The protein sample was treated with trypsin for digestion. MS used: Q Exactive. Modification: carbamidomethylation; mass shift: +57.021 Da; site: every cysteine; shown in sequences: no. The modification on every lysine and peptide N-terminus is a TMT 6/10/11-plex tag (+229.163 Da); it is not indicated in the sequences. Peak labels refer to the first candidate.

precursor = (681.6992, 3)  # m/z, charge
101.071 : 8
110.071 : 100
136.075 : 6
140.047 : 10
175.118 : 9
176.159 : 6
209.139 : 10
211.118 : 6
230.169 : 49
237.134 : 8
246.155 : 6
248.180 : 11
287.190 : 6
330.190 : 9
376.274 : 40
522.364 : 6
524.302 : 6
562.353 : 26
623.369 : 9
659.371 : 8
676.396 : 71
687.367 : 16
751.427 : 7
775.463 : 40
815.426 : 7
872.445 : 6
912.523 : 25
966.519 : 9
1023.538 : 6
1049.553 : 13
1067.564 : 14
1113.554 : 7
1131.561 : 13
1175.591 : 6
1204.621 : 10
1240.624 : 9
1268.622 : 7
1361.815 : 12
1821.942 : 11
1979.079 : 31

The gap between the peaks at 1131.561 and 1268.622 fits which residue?
Between the peaks lies a gap of 137.061, matching histidine (H), for which the residue mass is 137.059.

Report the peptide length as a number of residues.
The peptide has 15 residues.

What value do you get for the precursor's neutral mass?
2042.076 Da [(m/z − 1.00728) × 3].

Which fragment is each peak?
110.071 H immonium
676.396 y3
230.169 tag ion
775.463 y4
376.274 y1
562.353 y2
912.523 y5
687.367 b5
1067.564 b10-CH4SO
1131.561 b10
1204.621 b11-CH4SO
209.139 internal HV-CO
330.190 y3-NH3(2+)
623.369 b5-CH4SO
1240.624 a11
966.519 b9-CH4SO
237.134 internal HV
659.371 y3-NH3
101.071 Q immonium
751.427 b6-CH4SO
1268.622 b11
815.426 b6
1113.554 b10-H2O
872.445 b7
524.302 b4-CH4SO
287.190 b1

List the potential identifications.
1) GPM(ox)GVQGGTTHVNWK (99%)

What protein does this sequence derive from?
CTHRC1 C-terminal domain-containing protein (NEMVEDRAFT_v1g216666, A7SS91), residues 79 to 93 (other genes whose proteins hold it: 1).

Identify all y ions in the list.
y1, y2, y3, y4 and y5.